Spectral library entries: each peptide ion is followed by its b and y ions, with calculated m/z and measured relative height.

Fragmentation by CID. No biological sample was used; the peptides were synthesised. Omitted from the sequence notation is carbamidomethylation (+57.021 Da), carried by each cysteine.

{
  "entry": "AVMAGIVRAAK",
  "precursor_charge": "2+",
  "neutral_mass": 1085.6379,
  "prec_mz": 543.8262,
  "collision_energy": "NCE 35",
  "data": {"171.11": [5, "b2"], "218.15": [2, "y2"], "289.19": [3, "y3"], "302.15": [12, "b3"], "329.22": [1, "y6²⁺"], "357.73": [3, "y7²⁺"], "373.19": [6, "b4"], "393.25": [17, "y8²⁺"], "399.74": [2, "b8²⁺"], "430.21": [7, "b5"], "435.25": [2, "b9²⁺"], "445.29": [10, "y4"], "458.77": [100, "y9²⁺"], "470.77": [1, "b10²⁺"], "508.31": [9, "y10²⁺"], "543.30": [1, "b6"], "544.36": [1, "y5"], "642.36": [2, "b7"], "657.44": [12, "y6"], "714.46": [53, "y7"], "785.50": [33, "y8"], "798.47": [5, "b8"], "869.50": [4, "b9"], "916.54": [21, "y9"], "940.54": [15, "b10"], "1015.61": [1, "y10"]}
}

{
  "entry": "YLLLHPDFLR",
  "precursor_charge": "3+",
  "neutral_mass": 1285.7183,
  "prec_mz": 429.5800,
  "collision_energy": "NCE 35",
  "data": {"175.12": [1, "y1"], "218.14": [1, "y3²⁺"], "275.65": [1, "y4²⁺"], "277.15": [100, "b2"], "288.20": [1, "y2"], "320.69": [3, "b5²⁺"], "324.18": [37, "y5²⁺"], "369.22": [1, "b6²⁺"], "390.24": [12, "b3"], "392.71": [65, "y6²⁺"], "435.27": [4, "y3"], "449.25": [47, "y7²⁺"], "503.32": [1, "b4"], "550.30": [2, "y4"], "556.81": [1, "b9²⁺"], "562.33": [93, "y9²⁺"], "640.38": [10, "b5"], "647.35": [42, "y5"], "784.41": [5, "y6"], "897.49": [1, "y7"], "999.53": [1, "b8"]}
}

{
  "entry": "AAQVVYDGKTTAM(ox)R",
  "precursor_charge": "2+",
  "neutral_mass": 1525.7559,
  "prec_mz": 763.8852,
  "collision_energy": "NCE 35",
  "data": {"271.14": [18, "b3"], "322.15": [1, "y2"], "370.21": [28, "b4"], "390.71": [2, "y7²⁺"], "393.19": [4, "y3"], "448.22": [2, "y8²⁺"], "466.75": [1, "b9²⁺"], "469.28": [28, "b5"], "494.24": [9, "y4"], "517.27": [1, "b10²⁺"], "529.75": [7, "y9²⁺"], "579.28": [19, "y10²⁺"], "595.29": [23, "y5"], "603.31": [1, "b12²⁺"], "628.82": [22, "y11²⁺"], "632.34": [11, "b6"], "676.83": [1, "b13²⁺"], "692.85": [18, "y12²⁺"], "723.38": [24, "y6"], "728.37": [11, "y13²⁺"], "747.37": [22, "b7"], "780.40": [70, "y7"], "804.39": [4, "b8"], "895.43": [60, "y8"], "932.48": [6, "b9"], "1033.53": [8, "b10"], "1058.49": [100, "y9"], "1134.58": [2, "b11"], "1157.56": [48, "y10"], "1205.62": [3, "b12"], "1256.63": [10, "y11"], "1352.65": [3, "b13"]}
}

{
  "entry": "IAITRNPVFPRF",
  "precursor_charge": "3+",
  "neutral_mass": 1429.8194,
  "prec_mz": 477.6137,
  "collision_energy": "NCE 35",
  "data": {"166.09": [3, "y1"], "185.13": [14, "b2"], "210.12": [1, "y3²⁺"], "278.18": [1, "b5²⁺"], "283.66": [4, "y4²⁺"], "298.21": [2, "b3"], "322.19": [1, "y2"], "335.21": [3, "b6²⁺"], "381.72": [10, "y6²⁺"], "383.73": [15, "b7²⁺"], "399.26": [3, "b4"], "419.24": [49, "y3"], "433.27": [47, "b8²⁺"], "438.74": [1, "y7²⁺"], "506.80": [5, "b9²⁺"], "516.79": [2, "y8²⁺"], "555.33": [1, "b10²⁺"], "555.36": [1, "b5"], "566.31": [68, "y4"], "567.31": [57, "y9²⁺"], "623.86": [100, "y10²⁺"], "633.38": [4, "b11²⁺"], "659.37": [21, "y11²⁺"], "665.38": [2, "y5"], "669.40": [6, "b6"], "762.43": [2, "y6"], "766.46": [1, "b7"], "865.53": [1, "b8"], "876.47": [1, "y7"], "1012.59": [1, "b9"]}
}

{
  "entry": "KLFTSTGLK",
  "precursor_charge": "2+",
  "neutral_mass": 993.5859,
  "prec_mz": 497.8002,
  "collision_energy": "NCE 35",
  "data": {"147.11": [3, "y1"], "242.19": [8, "b2"], "253.15": [1, "y5²⁺"], "260.20": [2, "y2"], "289.17": [1, "b5²⁺"], "317.22": [4, "y3"], "368.21": [1, "b7²⁺"], "377.21": [1, "y7²⁺"], "389.25": [4, "b3"], "418.27": [4, "y4"], "424.75": [2, "b8²⁺"], "433.75": [1, "y8²⁺"], "505.30": [7, "y5"], "577.33": [1, "b5"], "606.35": [22, "y6"], "678.38": [1, "b6"], "735.40": [7, "b7"], "753.41": [100, "y7"], "848.49": [17, "b8"], "866.50": [78, "y8"]}
}

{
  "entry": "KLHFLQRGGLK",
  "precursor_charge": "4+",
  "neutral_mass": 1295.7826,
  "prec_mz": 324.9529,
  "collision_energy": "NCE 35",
  "data": {"121.60": [1, "b2²⁺"], "147.11": [6, "y1"], "176.11": [1, "b4³⁺"], "187.62": [1, "y4²⁺"], "190.13": [2, "b3²⁺"], "213.80": [1, "b5³⁺"], "220.14": [1, "y6³⁺"], "242.19": [2, "b2"], "256.49": [1, "b6³⁺"], "257.83": [1, "y7³⁺"], "260.20": [1, "y2"], "263.66": [1, "b4²⁺"], "265.67": [2, "y5²⁺"], "306.86": [78, "y8³⁺"], "308.52": [1, "b7³⁺"], "317.22": [1, "y3"], "320.20": [1, "b5²⁺"], "327.53": [1, "b8³⁺"], "329.70": [46, "y6²⁺"], "352.54": [14, "y9³⁺"], "374.24": [7, "y4"], "386.25": [64, "y7²⁺"], "390.24": [100, "y10³⁺"], "459.78": [29, "y8²⁺"], "462.28": [1, "b7²⁺"], "490.79": [1, "b8²⁺"], "519.30": [2, "b9²⁺"], "526.31": [1, "b4"], "528.31": [3, "y9²⁺"], "530.34": [4, "y5"], "575.85": [1, "b10²⁺"], "584.85": [1, "y10²⁺"], "639.40": [1, "b5"], "658.40": [1, "y6"]}
}

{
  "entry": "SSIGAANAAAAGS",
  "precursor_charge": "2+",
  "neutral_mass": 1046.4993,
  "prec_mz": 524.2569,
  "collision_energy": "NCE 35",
  "data": {"163.07": [10, "y2"], "175.07": [2, "b2"], "234.11": [12, "y3"], "288.16": [7, "b3"], "305.15": [22, "y4"], "345.18": [6, "b4"], "376.18": [23, "y5"], "416.21": [59, "b5"], "447.22": [23, "y6"], "487.25": [93, "b6"], "561.26": [45, "y7"], "601.29": [21, "b7"], "632.30": [100, "y8"], "672.33": [24, "b8"], "703.34": [10, "y9"], "743.37": [35, "b9"], "760.36": [27, "y10"], "814.41": [45, "b10"], "873.44": [2, "y11"], "885.44": [65, "b11"], "942.46": [14, "b12"], "960.47": [1, "y12"]}
}

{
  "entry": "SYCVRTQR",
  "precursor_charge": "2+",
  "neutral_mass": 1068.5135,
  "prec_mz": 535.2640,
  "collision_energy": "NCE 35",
  "data": {"175.12": [44, "y1"], "251.10": [23, "b2"], "280.67": [2, "y4²⁺"], "303.18": [16, "y2"], "330.20": [18, "y5²⁺"], "384.18": [8, "b6²⁺"], "404.23": [58, "y3"], "410.22": [28, "y6²⁺"], "411.13": [49, "b3"], "448.21": [9, "b7²⁺"], "510.20": [20, "b4"], "560.33": [8, "y4"], "659.39": [11, "y5"], "666.30": [39, "b5"], "767.35": [21, "b6"], "819.43": [12, "y6"], "895.41": [100, "b7"], "982.49": [2, "y7"]}
}

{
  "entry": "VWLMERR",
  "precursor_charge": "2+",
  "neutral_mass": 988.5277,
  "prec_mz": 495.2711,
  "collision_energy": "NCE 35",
  "data": {"175.12": [46, "y1"], "286.15": [76, "b2"], "296.16": [11, "y4²⁺"], "331.22": [100, "y2"], "352.70": [23, "y5²⁺"], "399.24": [29, "b3"], "408.22": [2, "b6²⁺"], "445.74": [65, "y6²⁺"], "460.26": [11, "y3"], "530.28": [13, "b4"], "591.30": [25, "y4"], "659.32": [24, "b5"], "704.39": [38, "y5"], "815.42": [43, "b6"], "890.47": [3, "y6"]}
}

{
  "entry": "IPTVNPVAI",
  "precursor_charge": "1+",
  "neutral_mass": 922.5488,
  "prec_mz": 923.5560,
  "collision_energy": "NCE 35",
  "data": {"302.21": [1, "y3"], "312.19": [3, "b3"], "399.26": [39, "y4"], "411.26": [6, "b4"], "513.30": [30, "y5"], "525.30": [100, "b5"], "612.37": [2, "y6"], "622.36": [8, "b6"], "713.42": [1, "y7"], "721.42": [62, "b7"], "792.46": [79, "b8"], "810.47": [39, "y8"]}
}

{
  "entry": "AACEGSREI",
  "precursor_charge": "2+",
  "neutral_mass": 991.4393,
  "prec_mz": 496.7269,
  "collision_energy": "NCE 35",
  "data": {"143.08": [1, "b2"], "261.14": [2, "y2"], "281.15": [1, "y5²⁺"], "303.11": [11, "b3"], "366.66": [2, "b7²⁺"], "417.25": [17, "y3"], "425.69": [100, "y7²⁺"], "431.18": [34, "b8²⁺"], "432.15": [14, "b4"], "461.21": [6, "y8²⁺"], "489.18": [2, "b5"], "504.28": [6, "y4"], "561.30": [26, "y5"], "576.21": [1, "b6"], "690.34": [21, "y6"], "732.31": [9, "b7"], "850.37": [7, "y7"], "861.35": [10, "b8"]}
}

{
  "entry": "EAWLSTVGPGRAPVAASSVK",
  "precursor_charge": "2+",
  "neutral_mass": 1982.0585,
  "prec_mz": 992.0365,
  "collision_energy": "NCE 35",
  "data": {"333.21": [5, "y3"], "387.17": [12, "b3"], "420.25": [11, "y4"], "491.28": [10, "y5"], "493.29": [1, "y10²⁺"], "500.25": [10, "b4"], "562.32": [22, "y6"], "570.33": [4, "y12²⁺"], "587.28": [4, "b5"], "598.84": [5, "y13²⁺"], "613.32": [2, "b12²⁺"], "648.38": [6, "y14²⁺"], "661.39": [4, "y7"], "688.33": [3, "b6"], "698.90": [14, "y15²⁺"], "711.38": [4, "b14²⁺"], "742.41": [17, "y16²⁺"], "746.90": [6, "b15²⁺"], "758.44": [23, "y8"], "782.42": [8, "b16²⁺"], "787.40": [5, "b7"], "798.96": [18, "y17²⁺"], "825.93": [2, "b17²⁺"], "829.48": [16, "y9"], "844.42": [4, "b8"], "892.00": [24, "y18²⁺"], "927.52": [30, "y19²⁺"], "941.47": [1, "b9"], "985.58": [3, "y10"], "1042.60": [3, "y11"], "1139.65": [40, "y12"], "1154.60": [22, "b11"], "1196.67": [100, "y13"], "1225.63": [25, "b12"], "1295.74": [21, "y14"], "1322.69": [1, "b13"], "1396.79": [13, "y15"], "1421.75": [26, "b14"], "1483.82": [23, "y16"], "1492.79": [14, "b15"], "1563.83": [14, "b16"], "1596.91": [4, "y17"], "1650.86": [8, "b17"], "1737.89": [7, "b18"], "1836.96": [7, "b19"], "1854.02": [1, "y19"]}
}

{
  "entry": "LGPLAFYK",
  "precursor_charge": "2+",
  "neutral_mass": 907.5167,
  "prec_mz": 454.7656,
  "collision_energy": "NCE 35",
  "data": {"147.11": [1, "y1"], "171.11": [3, "b2"], "268.17": [1, "b3"], "310.18": [1, "y2"], "321.19": [1, "y5²⁺"], "369.71": [100, "y6²⁺"], "381.25": [1, "b4"], "398.22": [4, "y7²⁺"], "457.24": [1, "y3"], "528.28": [8, "y4"], "599.36": [1, "b6"], "641.37": [3, "y5"], "738.42": [14, "y6"], "762.42": [1, "b7"], "795.44": [9, "y7"]}
}

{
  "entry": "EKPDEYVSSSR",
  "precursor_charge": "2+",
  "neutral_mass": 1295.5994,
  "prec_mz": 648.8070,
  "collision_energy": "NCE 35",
  "data": {"258.14": [1, "b2"], "262.15": [1, "y2"], "268.15": [1, "y5²⁺"], "349.18": [2, "y3"], "355.20": [1, "b3"], "436.22": [10, "y4"], "470.22": [3, "b4"], "474.72": [1, "b8²⁺"], "518.24": [1, "b9²⁺"], "520.24": [19, "y9²⁺"], "535.28": [8, "y5"], "584.29": [8, "y10²⁺"], "599.27": [2, "b5"], "698.35": [11, "y6"], "762.33": [1, "b6"], "827.39": [10, "y7"], "861.40": [1, "b7"], "942.42": [2, "y8"], "948.43": [1, "b8"], "1035.46": [1, "b9"], "1039.47": [100, "y9"], "1122.49": [1, "b10"]}
}